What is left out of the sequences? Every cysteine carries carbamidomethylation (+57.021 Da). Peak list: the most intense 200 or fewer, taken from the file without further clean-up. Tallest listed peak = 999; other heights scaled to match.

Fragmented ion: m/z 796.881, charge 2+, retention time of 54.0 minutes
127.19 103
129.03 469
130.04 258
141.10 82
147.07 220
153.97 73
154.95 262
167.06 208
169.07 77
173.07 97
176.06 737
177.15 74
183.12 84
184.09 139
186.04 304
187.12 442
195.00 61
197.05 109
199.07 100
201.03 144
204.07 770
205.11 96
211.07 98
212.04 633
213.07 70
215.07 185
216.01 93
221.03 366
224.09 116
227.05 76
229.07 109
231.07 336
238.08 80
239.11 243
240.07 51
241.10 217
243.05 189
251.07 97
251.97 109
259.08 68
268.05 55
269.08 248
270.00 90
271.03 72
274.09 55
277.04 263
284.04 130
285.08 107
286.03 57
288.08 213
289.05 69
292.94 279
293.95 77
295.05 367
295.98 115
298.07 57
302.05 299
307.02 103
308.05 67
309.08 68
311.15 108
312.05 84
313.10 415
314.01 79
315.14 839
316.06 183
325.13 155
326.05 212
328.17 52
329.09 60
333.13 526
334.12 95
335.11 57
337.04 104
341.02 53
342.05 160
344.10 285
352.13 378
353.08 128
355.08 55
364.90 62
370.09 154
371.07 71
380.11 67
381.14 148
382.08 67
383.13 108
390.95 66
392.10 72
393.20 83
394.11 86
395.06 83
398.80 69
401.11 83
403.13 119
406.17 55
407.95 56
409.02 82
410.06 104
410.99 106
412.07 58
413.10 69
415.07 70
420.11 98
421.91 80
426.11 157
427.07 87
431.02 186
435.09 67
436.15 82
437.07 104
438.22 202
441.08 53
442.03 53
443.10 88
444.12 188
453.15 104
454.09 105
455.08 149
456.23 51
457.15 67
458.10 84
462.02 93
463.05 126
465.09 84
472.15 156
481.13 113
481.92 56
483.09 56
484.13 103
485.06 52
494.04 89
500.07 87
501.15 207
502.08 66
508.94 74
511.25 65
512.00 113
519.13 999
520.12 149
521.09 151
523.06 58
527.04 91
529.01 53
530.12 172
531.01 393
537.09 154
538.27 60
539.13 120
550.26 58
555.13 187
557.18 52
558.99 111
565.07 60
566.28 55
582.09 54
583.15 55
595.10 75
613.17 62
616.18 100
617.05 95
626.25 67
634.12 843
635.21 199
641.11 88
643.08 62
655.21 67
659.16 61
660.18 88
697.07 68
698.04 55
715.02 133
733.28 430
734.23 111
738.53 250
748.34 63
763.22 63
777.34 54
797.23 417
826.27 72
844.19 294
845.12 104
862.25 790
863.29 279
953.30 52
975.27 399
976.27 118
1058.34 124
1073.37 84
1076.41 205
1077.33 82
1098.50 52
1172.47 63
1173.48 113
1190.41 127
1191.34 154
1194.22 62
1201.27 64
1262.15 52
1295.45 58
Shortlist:
#1 FTGPNTIEVDGEEGK, very high, 99%
Backbone bonds with an ion: 11 of 14; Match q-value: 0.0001; Protein: Dihydrolipoyl dehydrogenase (lpd, Q9KPF6); Precursor neutral mass: 1591.747 Da
What each peak is: 129.03 y1-H2O; 147.07 y1; 186.04 y2-H2O; 204.07 y2; 221.03 a2; 231.07 b2-H2O; 288.08 b3-H2O; 333.13 y3; 403.13 b4; 444.12 y4-H2O; 462.02 y4; 500.07 b5-NH3; 501.15 y5-H2O; 519.13 y5; 520.12 y5 M+1; 616.18 y6-H2O; 634.12 y6; 635.21 y6 M+1; 733.28 y7; 734.23 y7 M+1; 862.25 y8; 863.29 y8 M+1; 975.27 y9; 976.27 y9 M+1; 1076.41 y10; 1077.33 y10 M+1; 1172.47 y11-H2O; 1173.48 y11-NH3; 1190.41 y11

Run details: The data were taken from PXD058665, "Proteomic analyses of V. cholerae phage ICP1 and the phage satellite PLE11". The study's record names Vibrio cholerae O1 biovar El Tor str. N16961 and Vibrio phage ICP1_2006_E. Recorded for this sample: strain: ICP1_2006_Dha_E deltaCRISPR deltacas2-3; material: purified ICP1 virions; genotype: PLE-negative host; treatment: infection with ICP1_2006_Dha_E deltaCRISPR deltacas2-3 at MOI 2.5. The digestion used trypsin. The instrument in this experiment was Orbitrap Fusion Lumos; ions were fragmented by HCD. The fragment scans are low resolution (about ±0.5 m/z).